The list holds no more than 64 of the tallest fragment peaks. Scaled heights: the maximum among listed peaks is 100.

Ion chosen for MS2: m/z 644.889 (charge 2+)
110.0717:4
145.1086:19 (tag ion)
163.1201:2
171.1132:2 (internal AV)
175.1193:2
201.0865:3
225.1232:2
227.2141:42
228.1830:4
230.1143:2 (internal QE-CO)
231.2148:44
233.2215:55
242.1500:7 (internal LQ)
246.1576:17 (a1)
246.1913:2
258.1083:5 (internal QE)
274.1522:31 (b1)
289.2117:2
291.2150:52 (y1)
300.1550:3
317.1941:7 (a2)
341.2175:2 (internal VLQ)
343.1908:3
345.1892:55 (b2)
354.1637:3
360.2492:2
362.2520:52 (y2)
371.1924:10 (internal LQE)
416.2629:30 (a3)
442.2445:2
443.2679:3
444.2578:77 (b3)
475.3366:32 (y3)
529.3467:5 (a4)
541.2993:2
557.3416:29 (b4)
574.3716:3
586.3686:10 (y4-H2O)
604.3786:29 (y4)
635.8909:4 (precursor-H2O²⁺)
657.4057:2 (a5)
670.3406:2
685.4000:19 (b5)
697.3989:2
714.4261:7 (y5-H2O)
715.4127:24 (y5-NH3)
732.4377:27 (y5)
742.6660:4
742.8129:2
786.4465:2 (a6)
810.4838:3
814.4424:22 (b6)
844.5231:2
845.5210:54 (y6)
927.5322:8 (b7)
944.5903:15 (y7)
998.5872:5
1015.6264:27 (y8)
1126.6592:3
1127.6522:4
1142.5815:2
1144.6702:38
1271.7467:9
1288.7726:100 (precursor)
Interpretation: [iTRAQ4plex]-EAVLQELAK[iTRAQ4plex] (almost certain)
Modifications: an iTRAQ 4-plex tag on the N-terminus and an iTRAQ 4-plex tag on K9 | Molecular formula: C52[13C]6H101N13[15N]2O17 | Matched intensity: 75% | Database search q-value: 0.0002 | Observed mass: 1287.763 Da | Residues the ladder does not order: none

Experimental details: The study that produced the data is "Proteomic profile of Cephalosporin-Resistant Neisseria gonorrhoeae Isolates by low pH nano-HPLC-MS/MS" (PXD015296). Sample species: Neisseria gonorrhoeae. The sample: material: cells; medium: GC agar; time: 20 h growth; extract: whole-cell lysate, tryptic peptides; itraq channels: reference strain ATCC 49226 (114) and three cephalosporin-resistant clinical isolates (115, 116, 117). Proteolysis: trypsin. These spectra were measured on Q Exactive.